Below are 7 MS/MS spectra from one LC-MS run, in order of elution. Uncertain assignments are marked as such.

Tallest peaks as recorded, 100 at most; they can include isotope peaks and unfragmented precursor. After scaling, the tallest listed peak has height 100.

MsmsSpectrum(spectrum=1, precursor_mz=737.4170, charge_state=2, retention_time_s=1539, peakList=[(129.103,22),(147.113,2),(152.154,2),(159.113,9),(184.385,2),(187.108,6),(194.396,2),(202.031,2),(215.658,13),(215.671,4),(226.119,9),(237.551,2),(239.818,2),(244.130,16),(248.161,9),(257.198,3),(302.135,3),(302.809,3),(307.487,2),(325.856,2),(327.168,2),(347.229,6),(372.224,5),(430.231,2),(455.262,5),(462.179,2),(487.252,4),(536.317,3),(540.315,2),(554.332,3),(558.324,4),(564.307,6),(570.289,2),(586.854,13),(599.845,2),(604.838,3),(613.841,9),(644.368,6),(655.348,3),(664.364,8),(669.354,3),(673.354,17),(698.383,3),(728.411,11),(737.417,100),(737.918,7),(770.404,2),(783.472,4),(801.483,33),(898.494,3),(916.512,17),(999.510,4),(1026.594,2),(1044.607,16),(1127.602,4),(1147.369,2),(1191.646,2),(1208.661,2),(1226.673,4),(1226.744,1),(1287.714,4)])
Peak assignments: y1+ (147.113), y2+ (248.161), y3+ (347.229), y8+ (801.483), y9+ (916.512), y10+ (1044.607), y11++ (586.854), y12++ (644.368), b2+ (187.108), b3+ (302.135), b4+ (430.231), b5+ (558.324), b6+ (673.354), b7+ (770.404), b10+ (999.510), b11+ (1127.602), b11++ (564.307), b12+ (1226.673), b12++ (613.841), b13++ (664.364), y1-H2O+ (129.103), y8-H2O+ (783.472), y9-H2O+ (898.494), y10-H2O+ (1026.594), b5-H2O+ (540.315), b6-H2O+ (655.348), b12-H2O+ (1208.661), b12-H2O++ (604.838), a2+ (159.113), precursor-H2O++ (728.411), precursor++ (737.417), internal DK (244.130), internal KK (257.198), internal PTGA (327.168), internal DKK (372.224), internal PTGAK (455.262), internal DKKD (487.252), internal PTGAKV (554.332), precursor++ isotope (737.918)
Likeliest peptide: SVDKKDPTGAKVTK (99%)
Chemical formula: C63H112N18O22; Intensity explained: 85%

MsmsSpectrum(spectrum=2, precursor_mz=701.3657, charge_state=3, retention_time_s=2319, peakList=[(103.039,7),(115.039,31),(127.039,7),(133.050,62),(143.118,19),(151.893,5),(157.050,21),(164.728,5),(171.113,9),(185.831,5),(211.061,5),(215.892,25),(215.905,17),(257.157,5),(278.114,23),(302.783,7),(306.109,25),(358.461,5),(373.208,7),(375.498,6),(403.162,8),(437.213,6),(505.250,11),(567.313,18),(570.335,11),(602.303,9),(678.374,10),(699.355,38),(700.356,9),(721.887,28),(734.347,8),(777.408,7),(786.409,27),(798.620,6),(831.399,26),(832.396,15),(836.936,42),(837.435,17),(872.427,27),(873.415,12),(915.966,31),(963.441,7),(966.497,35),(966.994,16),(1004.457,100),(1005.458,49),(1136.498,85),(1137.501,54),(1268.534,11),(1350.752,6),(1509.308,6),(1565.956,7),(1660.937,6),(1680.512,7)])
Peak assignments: y10++ (570.335), y12++ (678.374), y13++ (721.887), y14++ (786.409), y15++ (836.936), y18++ (966.497), b2+ (171.113), b10+ (963.441), b18++ (915.966), y14-H2O++ (777.408), a2+ (143.118), y15++ isotope (837.435), y18++ isotope (966.994)
Likeliest peptide: AVTSATESSEPTATNKRVPR (90%)
Chemical formula: C86H148N28O33; Intensity explained: 25%

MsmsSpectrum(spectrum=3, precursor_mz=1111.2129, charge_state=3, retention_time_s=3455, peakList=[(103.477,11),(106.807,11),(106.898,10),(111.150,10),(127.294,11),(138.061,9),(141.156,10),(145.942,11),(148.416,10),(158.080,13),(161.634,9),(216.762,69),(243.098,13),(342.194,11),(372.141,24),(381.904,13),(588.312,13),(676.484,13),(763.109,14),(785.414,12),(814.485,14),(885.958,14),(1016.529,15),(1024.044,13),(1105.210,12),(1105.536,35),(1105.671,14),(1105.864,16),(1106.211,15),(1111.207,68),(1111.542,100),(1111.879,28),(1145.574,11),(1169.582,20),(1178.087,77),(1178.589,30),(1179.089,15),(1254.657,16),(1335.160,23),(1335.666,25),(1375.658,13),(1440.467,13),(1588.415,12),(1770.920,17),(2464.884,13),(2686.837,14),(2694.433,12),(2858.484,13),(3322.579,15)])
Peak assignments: y9+ (1016.529), y10+ (1145.574), y12+ (1375.658), y16+ (1770.920), y16++ (885.958), y21++ (1178.087), y24++ (1335.160), b2+ (243.098), b3+ (372.141), y21-NH3++ (1169.582), precursor-H2O+++ (1105.210), precursor-NH3+++ (1105.536), precursor+++ (1111.207), precursor-NH3+++ isotope (1105.864), precursor+++ isotope (1111.542), precursor+++ 2nd isotope (1111.879), y21++ isotope (1178.589), y21++ 2nd isotope (1179.089), y24++ isotope (1335.666)
Likeliest peptide: (+42.01)-AEEYKNTVPEQETPKVATEESSAPEIKER (90%)
Chemical formula: C142H227N37O55; Intensity explained: 57%; Protein's organism: Arabidopsis thaliana

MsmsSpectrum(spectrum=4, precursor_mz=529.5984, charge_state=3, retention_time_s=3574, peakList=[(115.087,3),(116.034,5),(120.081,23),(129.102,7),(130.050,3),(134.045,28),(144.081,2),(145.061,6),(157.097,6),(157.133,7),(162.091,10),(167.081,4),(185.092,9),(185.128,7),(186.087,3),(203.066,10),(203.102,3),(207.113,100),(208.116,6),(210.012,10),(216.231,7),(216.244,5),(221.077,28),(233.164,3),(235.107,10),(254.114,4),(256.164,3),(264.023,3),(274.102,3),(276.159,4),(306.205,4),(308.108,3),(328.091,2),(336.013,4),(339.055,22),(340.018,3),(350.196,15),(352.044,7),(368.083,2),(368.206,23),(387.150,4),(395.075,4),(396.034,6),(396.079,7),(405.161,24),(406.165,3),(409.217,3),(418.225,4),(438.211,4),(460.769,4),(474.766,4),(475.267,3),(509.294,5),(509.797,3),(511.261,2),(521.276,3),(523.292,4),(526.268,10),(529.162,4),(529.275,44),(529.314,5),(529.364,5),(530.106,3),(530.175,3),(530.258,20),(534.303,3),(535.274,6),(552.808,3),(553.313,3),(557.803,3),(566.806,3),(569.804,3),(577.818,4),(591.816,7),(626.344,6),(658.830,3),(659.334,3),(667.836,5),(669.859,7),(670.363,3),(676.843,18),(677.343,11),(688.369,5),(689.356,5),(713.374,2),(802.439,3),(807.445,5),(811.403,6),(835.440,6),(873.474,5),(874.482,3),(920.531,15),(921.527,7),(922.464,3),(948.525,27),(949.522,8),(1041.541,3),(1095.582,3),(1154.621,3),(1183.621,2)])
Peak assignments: y1+ (134.045), y2+ (221.077), y3+ (308.108), y4+ (405.161), y13++ (676.843), b2+ (235.107), b9+ (922.464), b10++ (535.274), b11++ (591.816), y1-H2O+ (116.034), y2-H2O+ (203.066), y4-H2O+ (387.150), y13-H2O++ (667.836), b10-H2O++ (526.268), a2+ (207.113), internal SG (145.061), internal PS-CO (157.097), internal PS-H2O (167.081), internal PS (185.092), immonium F (120.081), a2+ isotope (208.116), y4+ isotope (406.165), y13++ isotope (677.343)
Likeliest peptide: SFGTRSGTKFLPSSD (99%)
Chemical formula: C69H107N19O24; Intensity explained: 42%

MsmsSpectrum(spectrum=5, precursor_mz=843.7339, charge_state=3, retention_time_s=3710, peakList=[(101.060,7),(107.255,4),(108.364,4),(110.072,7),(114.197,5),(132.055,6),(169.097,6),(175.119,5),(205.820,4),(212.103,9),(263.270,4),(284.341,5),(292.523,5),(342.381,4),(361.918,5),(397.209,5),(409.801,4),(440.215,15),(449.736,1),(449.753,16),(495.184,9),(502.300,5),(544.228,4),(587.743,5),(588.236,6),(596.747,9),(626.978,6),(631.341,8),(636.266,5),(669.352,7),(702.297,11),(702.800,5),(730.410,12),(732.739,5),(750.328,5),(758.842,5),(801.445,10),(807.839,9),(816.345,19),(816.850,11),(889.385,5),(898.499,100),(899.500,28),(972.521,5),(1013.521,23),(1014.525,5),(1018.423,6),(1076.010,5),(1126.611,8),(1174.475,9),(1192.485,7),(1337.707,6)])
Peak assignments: y1+ (175.119), y4+ (502.300), y5+ (631.341), y6+ (730.410), y7+ (801.445), y8+ (898.499), y8++ (449.753), y9+ (1013.521), y10+ (1126.611), y12+ (1337.707), y12++ (669.352), b4+ (495.184), b7+ (889.385), b8+ (1018.423), b10+ (1192.485), b10++ (596.747), b12++ (702.297), b13++ (758.842), b14++ (816.345), b9-H2O++ (544.228), b10-H2O+ (1174.475), b10-H2O++ (587.743), b10-NH3++ (588.236), b11-H2O++ (636.266), b13-NH3++ (750.328), b14-NH3++ (807.839), internal PA (169.097), internal PN (212.103), internal LDPA (397.209), internal PNLD (440.215), immonium H (110.072), b12++ isotope (702.800), b14++ isotope (816.850), y8+ isotope (899.500), y9+ isotope (1014.525)
Likeliest peptide: (+42.01)-ADEHKHEESSPNLDPAVEVVER (98%)
Chemical formula: C106H165N31O41; Intensity explained: 84%; Protein's organism: Arabidopsis thaliana

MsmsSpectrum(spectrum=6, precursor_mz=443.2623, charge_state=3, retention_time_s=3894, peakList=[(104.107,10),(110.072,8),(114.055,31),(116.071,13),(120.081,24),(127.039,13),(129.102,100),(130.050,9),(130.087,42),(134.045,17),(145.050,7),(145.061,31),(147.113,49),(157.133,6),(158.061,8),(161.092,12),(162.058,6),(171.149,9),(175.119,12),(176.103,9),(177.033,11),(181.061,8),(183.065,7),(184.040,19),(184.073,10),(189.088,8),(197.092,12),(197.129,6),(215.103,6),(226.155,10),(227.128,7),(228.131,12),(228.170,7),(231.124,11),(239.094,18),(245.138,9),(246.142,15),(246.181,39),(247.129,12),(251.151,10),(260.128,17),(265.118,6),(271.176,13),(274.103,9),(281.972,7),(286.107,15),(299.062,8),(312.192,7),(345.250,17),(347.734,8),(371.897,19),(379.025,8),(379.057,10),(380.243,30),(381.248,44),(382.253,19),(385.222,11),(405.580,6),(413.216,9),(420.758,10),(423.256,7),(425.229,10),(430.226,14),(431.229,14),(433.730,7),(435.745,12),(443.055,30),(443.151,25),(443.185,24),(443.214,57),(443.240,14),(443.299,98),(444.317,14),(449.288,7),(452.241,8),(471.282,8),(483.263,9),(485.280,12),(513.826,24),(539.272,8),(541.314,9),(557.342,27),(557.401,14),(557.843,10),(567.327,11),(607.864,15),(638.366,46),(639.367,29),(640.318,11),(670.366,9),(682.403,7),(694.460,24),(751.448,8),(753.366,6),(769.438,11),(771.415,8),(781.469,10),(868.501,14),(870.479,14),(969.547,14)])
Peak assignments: y1+ (147.113), y2+ (246.181), y3+ (345.250), y5+ (557.401), y6+ (694.460), y6++ (347.734), y9++ (513.826), y10++ (557.342), y10+++ (371.897), y11++ (607.864), y11+++ (405.580), b1+ (114.055), b2+ (215.103), y1-H2O+ (129.102), y1-NH3+ (130.087), y2-H2O+ (228.170), b2-H2O+ (197.092), b7-H2O+ (753.366), b8-H2O++ (433.730), b9-H2O++ (483.263), internal HLVV (449.288), immonium H (110.072), immonium F (120.081), y10++ isotope (557.843)
Likeliest peptide: (+42.01)-ATSGFKHLVVVK (99%)
Chemical formula: C62H102N16O16; Intensity explained: 31%; Protein's organism: Arabidopsis thaliana

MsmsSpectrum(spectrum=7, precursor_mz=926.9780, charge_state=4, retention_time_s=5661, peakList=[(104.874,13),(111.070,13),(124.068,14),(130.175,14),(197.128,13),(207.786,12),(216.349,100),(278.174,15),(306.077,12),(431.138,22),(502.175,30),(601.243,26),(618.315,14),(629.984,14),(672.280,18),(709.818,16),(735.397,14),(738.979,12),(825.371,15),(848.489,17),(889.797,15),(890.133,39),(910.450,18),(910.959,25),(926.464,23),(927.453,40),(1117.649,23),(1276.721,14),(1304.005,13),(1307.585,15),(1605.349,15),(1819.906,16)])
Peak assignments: y10+ (1117.649), y16+ (1819.906), y16++ (910.450), y25+++ (889.797), b4+ (431.138), b5+ (502.175), b6+ (601.243), b7+ (672.280), y25+++ isotope (890.133), y16++ isotope (910.959)
Likeliest peptide: (+42.01)-SGDEAVAAPVVPPVAEAAVIPEDM(+15.99)DVSTALELTVRK (60%); alternatively anything else (40%)

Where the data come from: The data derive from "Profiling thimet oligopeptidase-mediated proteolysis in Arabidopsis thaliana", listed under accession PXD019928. Derived from Arabidopsis thaliana. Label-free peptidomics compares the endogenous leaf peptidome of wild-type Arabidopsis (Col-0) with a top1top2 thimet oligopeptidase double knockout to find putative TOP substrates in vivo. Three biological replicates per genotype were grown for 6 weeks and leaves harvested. The sample: strain: Col-0; material: leaf (rosette); time: 6 weeks; extract: TCA/acetone extract, SCX peptide enrichment. The peptides come from proteins digested with trypsin. The experiment used Q Exactive HF-X as its mass spectrometer.